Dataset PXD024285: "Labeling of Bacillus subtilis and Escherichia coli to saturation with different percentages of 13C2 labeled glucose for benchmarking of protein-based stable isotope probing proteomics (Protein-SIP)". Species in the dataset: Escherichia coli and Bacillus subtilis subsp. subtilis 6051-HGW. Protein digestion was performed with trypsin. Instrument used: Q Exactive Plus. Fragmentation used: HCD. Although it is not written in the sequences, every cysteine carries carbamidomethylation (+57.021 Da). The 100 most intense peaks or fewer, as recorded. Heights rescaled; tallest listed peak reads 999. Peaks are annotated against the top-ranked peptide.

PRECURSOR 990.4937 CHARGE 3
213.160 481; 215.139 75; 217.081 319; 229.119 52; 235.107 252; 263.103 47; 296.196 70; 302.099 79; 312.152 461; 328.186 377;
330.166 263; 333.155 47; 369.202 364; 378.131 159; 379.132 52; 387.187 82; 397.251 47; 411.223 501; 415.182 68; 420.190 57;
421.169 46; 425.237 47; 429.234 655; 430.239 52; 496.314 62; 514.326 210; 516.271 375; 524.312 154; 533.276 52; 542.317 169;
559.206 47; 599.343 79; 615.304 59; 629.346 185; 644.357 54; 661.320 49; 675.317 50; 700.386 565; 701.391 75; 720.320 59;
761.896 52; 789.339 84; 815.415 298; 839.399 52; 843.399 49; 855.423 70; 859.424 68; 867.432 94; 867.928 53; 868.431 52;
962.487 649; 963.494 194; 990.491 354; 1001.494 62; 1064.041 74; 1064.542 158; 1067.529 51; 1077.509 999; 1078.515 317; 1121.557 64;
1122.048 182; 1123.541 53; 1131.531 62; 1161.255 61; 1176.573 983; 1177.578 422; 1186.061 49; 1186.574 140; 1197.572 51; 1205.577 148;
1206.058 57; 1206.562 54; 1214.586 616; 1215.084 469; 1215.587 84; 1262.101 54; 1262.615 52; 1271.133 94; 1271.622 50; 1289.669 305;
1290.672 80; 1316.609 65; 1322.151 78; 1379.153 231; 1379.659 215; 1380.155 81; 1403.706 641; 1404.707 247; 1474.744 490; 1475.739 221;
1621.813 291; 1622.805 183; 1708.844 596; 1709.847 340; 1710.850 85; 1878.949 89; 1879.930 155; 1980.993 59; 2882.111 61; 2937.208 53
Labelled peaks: [(213.160, "b(2)"), (215.139, "int. TL"), (217.081, "int. DT"), (229.119, "int. ID"), (235.107, "int. SF"), (263.103, "int. DF"), (302.099, "int. GED"), (328.186, "b(3)"), (330.166, "int. IDT"), (333.155, "int. FAN"), (369.202, "y(3)"), (378.131, "int. DFD"), (379.132, "int. DFD isotope"), (387.187, "int. DTLG"), (411.223, "b(4)-H2O"), (415.182, "int. LGED"), (420.190, "int. SFAN"), (421.169, "int. DFTG"), (429.234, "b(4)"), (430.239, "b(4) isotope"), (514.326, "a(5)"), (516.271, "y(4)"), (524.312, "b(5)-H2O"), (542.317, "b(5)"), (599.343, "b(6)"), (629.346, "y(5)"), (700.386, "y(6)"), (701.391, "y(6) isotope"), (815.415, "y(7)"), (843.399, "b(8)"), (962.487, "y(8)"), (963.494, "y(8) isotope"), (990.491, "precursor³⁺"), (1064.041, "y(19)²⁺"), (1064.542, "y(19)²⁺ isotope"), (1077.509, "y(9)"), (1078.515, "y(9) isotope"), (1121.557, "y(20)²⁺"), (1176.573, "y(10)"), (1177.578, "y(10) isotope"), (1186.061, "y(21)²⁺"), (1205.577, "y(22)-H2O²⁺"), (1206.058, "y(22)-NH3²⁺"), (1206.562, "y(22)-NH3²⁺ isotope"), (1214.586, "y(22)²⁺"), (1215.084, "y(22)²⁺ isotope"), (1215.587, "y(22)²⁺ 2nd isotope"), (1262.101, "y(23)-H2O²⁺"), (1271.133, "y(23)²⁺"), (1289.669, "y(11)"), (1290.672, "y(11) isotope"), (1379.153, "y(25)²⁺"), (1379.659, "y(25)²⁺ isotope"), (1380.155, "y(25)²⁺ 2nd isotope"), (1403.706, "y(12)"), (1404.707, "y(12) isotope"), (1474.744, "y(13)"), (1475.739, "y(13) isotope"), (1621.813, "y(14)"), (1622.805, "y(14) isotope"), (1708.844, "y(15)"), (1709.847, "y(15) isotope"), (1710.850, "y(15) 2nd isotope"), (1878.949, "y(17)")]
Matches:
1. VIDTLGEDFTGLSFANLVDFDALFGHR [0.99]
Mods: none; Calculated mass: 2968.4607 Da; Precursor error: -0.5 ppm; Share of listed intensity explained: 85%; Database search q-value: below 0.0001; Protein match: Phosphopentomutase (drm, P46353); Organism: Bacillus subtilis; Measured neutral mass: 2968.459 Da; Residues whose order the peaks leave open: V1-I2, F9-T10, G11-L12, G25-R27